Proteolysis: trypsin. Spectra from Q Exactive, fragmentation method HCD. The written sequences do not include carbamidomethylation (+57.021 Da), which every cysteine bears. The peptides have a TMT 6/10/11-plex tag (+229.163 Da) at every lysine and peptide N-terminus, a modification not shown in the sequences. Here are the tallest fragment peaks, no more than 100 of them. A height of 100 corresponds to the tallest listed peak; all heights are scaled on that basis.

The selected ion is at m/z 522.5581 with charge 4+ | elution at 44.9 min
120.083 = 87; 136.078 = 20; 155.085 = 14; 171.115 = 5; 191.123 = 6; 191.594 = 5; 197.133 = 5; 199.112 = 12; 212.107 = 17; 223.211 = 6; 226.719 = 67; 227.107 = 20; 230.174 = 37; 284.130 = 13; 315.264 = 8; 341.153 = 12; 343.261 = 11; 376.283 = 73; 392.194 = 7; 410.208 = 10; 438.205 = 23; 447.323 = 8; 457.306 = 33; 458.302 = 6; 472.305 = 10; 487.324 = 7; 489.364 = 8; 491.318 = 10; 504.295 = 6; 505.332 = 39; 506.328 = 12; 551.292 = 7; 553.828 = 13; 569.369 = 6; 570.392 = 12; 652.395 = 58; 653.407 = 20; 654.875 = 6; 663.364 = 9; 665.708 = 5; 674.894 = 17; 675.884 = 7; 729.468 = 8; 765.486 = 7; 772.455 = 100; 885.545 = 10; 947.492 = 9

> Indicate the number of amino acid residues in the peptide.
Residue count: 15.

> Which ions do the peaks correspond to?
Imm-F at 120.083; internal PG at 155.085; internal PE-CO at 199.112; internal PGG at 212.107; internal PE at 227.107; cleaved tag at 230.174; internal GPE at 284.130; a(1) at 315.264; internal GGPE at 341.153; b(1) at 343.261; y(1) at 376.283; internal PGGPE at 438.205; b(2) at 457.306; b(2) 13C at 458.302; y(2)-H2O at 487.324; y(2) at 505.332; y(2) 13C at 506.328; internal PGGPEI at 551.292; b(3) at 570.392; y(3) at 652.395; y(3) 13C at 653.407; y(4) at 765.486; b(5) at 772.455; b(6) at 885.545

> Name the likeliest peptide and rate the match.
- INLSDIPGGPEIFEK (prob. 99%)

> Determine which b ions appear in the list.
b1, b2, b3, b5 and b6.